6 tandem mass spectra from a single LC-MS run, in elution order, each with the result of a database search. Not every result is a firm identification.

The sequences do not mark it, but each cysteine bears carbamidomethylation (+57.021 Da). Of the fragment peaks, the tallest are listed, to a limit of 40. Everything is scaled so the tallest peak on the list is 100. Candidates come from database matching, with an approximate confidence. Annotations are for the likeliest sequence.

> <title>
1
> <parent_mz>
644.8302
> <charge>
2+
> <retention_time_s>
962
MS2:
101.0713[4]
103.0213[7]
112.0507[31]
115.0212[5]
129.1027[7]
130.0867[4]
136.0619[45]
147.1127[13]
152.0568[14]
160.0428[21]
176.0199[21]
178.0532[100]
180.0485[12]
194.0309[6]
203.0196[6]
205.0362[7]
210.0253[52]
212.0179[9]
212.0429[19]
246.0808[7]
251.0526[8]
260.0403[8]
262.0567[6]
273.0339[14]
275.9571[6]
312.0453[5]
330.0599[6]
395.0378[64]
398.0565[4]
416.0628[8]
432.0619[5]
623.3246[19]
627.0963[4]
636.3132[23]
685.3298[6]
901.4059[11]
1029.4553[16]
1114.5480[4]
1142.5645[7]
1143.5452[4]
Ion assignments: none made
Rank 1: no confident match

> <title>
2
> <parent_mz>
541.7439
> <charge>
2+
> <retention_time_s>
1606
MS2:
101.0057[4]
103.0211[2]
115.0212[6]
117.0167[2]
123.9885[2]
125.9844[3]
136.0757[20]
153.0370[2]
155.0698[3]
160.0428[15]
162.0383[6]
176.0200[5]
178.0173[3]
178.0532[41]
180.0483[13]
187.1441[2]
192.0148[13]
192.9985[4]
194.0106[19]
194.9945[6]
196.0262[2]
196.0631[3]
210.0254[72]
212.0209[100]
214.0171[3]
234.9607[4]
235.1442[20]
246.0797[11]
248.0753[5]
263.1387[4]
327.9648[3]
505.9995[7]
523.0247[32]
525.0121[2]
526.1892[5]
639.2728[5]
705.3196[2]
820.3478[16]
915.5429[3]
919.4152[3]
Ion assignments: 235.1442 a2 | 136.0757 imm Y | 820.3478 y7 | 263.1387 b2 | 919.4152 y8 | 705.3196 y6
Rank 1: YVDSEGHLY
Estimated probability: 0.70
Close rivals: anything else - 0.30

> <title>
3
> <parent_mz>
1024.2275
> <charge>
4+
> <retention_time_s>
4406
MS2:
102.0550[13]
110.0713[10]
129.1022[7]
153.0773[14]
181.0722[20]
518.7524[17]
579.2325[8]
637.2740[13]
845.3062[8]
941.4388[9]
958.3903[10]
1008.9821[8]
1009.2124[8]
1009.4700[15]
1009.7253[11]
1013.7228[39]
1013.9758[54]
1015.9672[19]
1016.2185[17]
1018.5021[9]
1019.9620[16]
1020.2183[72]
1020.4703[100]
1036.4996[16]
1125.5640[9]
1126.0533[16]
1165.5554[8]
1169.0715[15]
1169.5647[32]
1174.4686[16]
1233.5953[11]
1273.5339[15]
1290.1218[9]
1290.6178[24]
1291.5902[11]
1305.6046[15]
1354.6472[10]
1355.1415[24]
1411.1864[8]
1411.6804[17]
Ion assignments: 1020.4703 parent-NH3^4 M+2 | 1020.2183 parent-NH3^4 M+1 | 1169.5647 y21^2 M+1 | 1290.6178 y23^2 M+1 | 1355.1415 y24^2 M+1 | 181.0722 b1 | 1411.6804 y25^2 M+1 | 518.7524 y9^2 | 1036.4996 y9 | 1174.4686 b10 | 1019.9620 parent-NH3^4 | 1169.0715 y21^2 | 1273.5339 b11 | 1009.4700 y18-NH3^2 | 153.0773 a1 | 102.0550 imm E | 637.2740 y5 | 1354.6472 y24^2 | 958.3903 b8 | 110.0713 imm H | 1018.5021 y9-H2O | 1290.1218 y23^2 | 1125.5640 y20^2 | 845.3062 b7 | 1165.5554 y10 | 1411.1864 y25^2 | 1008.9821 y18-H2O^2 | 129.1022 y1-H2O
Rank 1: [+43.0058]-HSGFEDELSEVLENQSSQAELKEAVEEPSSKDVM[+15.9949]EK
Estimated probability: 0.30
Close rivals: anything else - 0.70

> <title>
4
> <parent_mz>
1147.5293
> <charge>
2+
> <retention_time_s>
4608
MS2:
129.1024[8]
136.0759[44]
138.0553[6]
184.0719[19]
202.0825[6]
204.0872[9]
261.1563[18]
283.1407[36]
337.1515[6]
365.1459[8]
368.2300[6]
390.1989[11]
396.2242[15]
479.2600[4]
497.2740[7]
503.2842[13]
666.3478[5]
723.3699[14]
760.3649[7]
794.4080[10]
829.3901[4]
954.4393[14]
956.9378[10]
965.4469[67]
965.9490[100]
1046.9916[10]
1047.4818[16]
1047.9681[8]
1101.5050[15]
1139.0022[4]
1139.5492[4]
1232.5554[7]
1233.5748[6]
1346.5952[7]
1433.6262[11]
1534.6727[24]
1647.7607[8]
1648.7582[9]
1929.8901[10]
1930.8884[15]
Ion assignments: 965.9490 y18^2 M+1 | 965.4469 y18^2 | 136.0759 imm Y | 283.1407 PGQ internal | 1534.6727 y14 | 184.0719 b2-H2O | 261.1563 y3 | 1930.8884 y18 M+1 | 1101.5050 y10 | 396.2242 PGQI internal | 954.4393 y9 | 723.3699 y7 | 503.2842 y5 | 1433.6262 y13 | 390.1989 y4 | 794.4080 y8 | 1929.8901 y18 | 956.9378 y18-NH3^2 | 1046.9916 y19^2 | 1648.7582 y15 M+1 | 365.1459 b3 | 129.1024 y1-H2O | 1647.7607 y15 | 1232.5554 y11 | 497.2740 PGQIT internal | 1346.5952 y12 | 760.3649 b7 | 337.1515 a3 | 202.0825 b2 | 666.3478 y6 | 1139.0022 parent-NH3^2
Rank 1: [+43.0058]-SAYPGQITSNMFCAGYLEGGK
Estimated probability: 0.80
Close rivals: anything else - 0.20

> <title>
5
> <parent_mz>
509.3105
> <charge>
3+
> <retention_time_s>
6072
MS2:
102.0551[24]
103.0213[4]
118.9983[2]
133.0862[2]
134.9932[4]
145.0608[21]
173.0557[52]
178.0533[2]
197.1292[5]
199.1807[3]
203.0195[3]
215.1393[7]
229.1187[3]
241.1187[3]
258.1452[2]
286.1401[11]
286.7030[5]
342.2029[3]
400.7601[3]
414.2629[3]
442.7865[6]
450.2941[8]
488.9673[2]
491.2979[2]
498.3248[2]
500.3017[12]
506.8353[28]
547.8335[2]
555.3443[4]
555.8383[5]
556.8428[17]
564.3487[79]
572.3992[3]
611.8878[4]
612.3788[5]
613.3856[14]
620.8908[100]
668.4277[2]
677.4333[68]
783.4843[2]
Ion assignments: 620.8908 y10^2 | 564.3487 y9^2 | 677.4333 y11^2 | 173.0557 b1 | 506.8353 y8^2 | 102.0551 imm E | 145.0608 a1 | 286.1401 b2 | 450.2941 y7^2 | 555.8383 y9-NH3^2 | 286.7030 y4^2 | 612.3788 y10-NH3^2 | 611.8878 y10-H2O^2 | 555.3443 y9-H2O^2 | 414.2629 y10^3 | 229.1187 ID internal | 400.7601 y6^2 | 572.3992 y4 | 342.2029 IID internal | 668.4277 y11-H2O^2 | 783.4843 y6-NH3 | 258.1452 a2 | 498.3248 y8-NH3^2
Rank 1: [+43.0058]-EIIDLVLDRIRK
Estimated probability: 0.90

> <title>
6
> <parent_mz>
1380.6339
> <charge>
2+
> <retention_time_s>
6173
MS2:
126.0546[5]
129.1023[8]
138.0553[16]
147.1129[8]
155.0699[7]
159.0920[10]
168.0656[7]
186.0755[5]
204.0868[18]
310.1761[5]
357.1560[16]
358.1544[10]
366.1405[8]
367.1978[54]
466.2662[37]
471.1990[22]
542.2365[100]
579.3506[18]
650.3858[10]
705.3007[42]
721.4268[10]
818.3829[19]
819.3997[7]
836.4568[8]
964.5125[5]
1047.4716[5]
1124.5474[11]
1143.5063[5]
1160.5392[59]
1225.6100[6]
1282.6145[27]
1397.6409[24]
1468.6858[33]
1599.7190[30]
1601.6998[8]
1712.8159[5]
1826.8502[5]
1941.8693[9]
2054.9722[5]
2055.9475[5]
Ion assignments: none made
Rank 1: unknown

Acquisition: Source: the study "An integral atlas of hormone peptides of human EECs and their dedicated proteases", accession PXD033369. Source organism: Homo sapiens. Lysates: urea lysis, methanol/chloroform peptide extraction; supernatants acidified. Reduction/alkylation, Oasis HLB SPE. Nano-LC C18 (Poroshell 50 cm), 95 min gradient, Orbitrap Exploris 480 DDA, stepped HCD. Experimental condition: genotype: CPE knockout. Proteins were subjected to digestion with trypsin. Which instrument? Orbitrap Exploris 480.